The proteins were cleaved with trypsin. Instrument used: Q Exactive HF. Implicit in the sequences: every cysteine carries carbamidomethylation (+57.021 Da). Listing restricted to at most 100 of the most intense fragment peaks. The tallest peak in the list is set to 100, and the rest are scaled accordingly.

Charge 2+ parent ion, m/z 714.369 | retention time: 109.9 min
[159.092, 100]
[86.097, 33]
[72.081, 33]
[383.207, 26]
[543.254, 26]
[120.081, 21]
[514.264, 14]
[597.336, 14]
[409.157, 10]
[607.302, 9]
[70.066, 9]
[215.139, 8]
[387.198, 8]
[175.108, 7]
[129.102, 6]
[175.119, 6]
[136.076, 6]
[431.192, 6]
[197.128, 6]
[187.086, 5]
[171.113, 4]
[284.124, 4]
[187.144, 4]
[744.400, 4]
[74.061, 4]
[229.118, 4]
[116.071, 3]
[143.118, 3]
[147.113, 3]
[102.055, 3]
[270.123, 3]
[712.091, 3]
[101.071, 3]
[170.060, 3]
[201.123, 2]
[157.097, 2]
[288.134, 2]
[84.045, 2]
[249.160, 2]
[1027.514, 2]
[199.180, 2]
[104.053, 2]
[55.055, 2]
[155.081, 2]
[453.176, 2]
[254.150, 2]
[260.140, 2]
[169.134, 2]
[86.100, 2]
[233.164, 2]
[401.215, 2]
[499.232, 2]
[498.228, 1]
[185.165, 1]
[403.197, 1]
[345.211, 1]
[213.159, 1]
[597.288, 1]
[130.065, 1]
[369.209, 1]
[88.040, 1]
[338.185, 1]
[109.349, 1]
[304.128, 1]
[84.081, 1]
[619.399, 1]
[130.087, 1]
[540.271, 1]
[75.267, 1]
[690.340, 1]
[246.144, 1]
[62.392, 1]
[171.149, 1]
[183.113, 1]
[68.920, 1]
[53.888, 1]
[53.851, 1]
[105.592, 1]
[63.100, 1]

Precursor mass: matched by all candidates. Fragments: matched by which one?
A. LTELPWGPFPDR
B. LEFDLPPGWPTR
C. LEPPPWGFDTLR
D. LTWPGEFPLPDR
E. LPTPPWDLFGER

Final answer: D, LTWPGEFPLPDR. Matched b and y ions per candidate: 4 for A, 1 for B, 1 for C, 9 for D and 1 for E.

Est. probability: 99%
Fragment ions:
y1 +R: 175.119
y3 +PD: 387.198
y5 +PL: 597.336
y6 +F: 744.400
y9 +PGE: 1027.514
y9++: 514.264
y10++ +W: 607.302
b2 +LT: 215.139
b3 +W: 401.215
b2-H2O: 197.128
b3-H2O: 383.207
a2: 187.144
PG internal: 155.081
TW-CO internal: 260.140
TW-H2O internal: 270.123
PGE internal: 284.124
TW internal: 288.134
PGEF internal: 431.192
P immonium: 70.066
T immonium: 74.061
E-H2O immonium: 84.045
L/I immonium: 86.097
D immonium: 88.040
E immonium: 102.055
F immonium: 120.081
W immonium: 159.092